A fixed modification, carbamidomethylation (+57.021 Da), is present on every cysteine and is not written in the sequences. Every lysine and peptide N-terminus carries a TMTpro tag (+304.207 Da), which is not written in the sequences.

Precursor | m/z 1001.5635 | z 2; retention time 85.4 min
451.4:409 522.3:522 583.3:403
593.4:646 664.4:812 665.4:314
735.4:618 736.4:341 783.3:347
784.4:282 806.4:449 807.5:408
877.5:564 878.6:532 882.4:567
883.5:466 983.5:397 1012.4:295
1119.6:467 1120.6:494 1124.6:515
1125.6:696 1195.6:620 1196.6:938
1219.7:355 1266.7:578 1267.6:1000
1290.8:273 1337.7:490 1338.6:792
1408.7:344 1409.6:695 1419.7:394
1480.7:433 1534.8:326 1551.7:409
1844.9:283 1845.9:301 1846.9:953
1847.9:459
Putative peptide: YDEAVELAAAAAAK picked at isotope +1
P(correct): 90%
Mods: only the fixed ones; Molecular formula: C77[13C]14H147N17[15N]4O28; Theoretical neutral mass: 2000.1076 Da; Bonds covered: 10 of 13; Measured neutral mass: 2001.112 Da (M+1 peak)
Fragment ions: 451.4 [y1], 522.3 [y2], 583.3 [b2], 593.4 [y3], 664.4 [y4], 665.4 [y4 iso1], 735.4 [y5], 736.4 [y5 iso1], 783.3 [b4], 806.4 [y6], 877.5 [y7], 882.4 [b5], 983.5 [a6], 1119.6 [y9], 1124.6 [b7], 1195.6 [b8], 1266.7 [b9], 1337.7 [b10], 1408.7 [b11]

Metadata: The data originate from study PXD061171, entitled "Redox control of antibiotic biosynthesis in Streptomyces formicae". Biological source: Streptomyces formicae. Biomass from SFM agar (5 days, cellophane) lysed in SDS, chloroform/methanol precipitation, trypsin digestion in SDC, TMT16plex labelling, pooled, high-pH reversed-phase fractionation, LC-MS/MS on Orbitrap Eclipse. The sample: material: whole-cell biomass; medium: SFM agar; time: 5 days growth. The enzyme used for digestion was trypsin. Mass spectrometer Orbitrap Eclipse, fragmentation CID. Fragment tolerance: 0.5 m/z.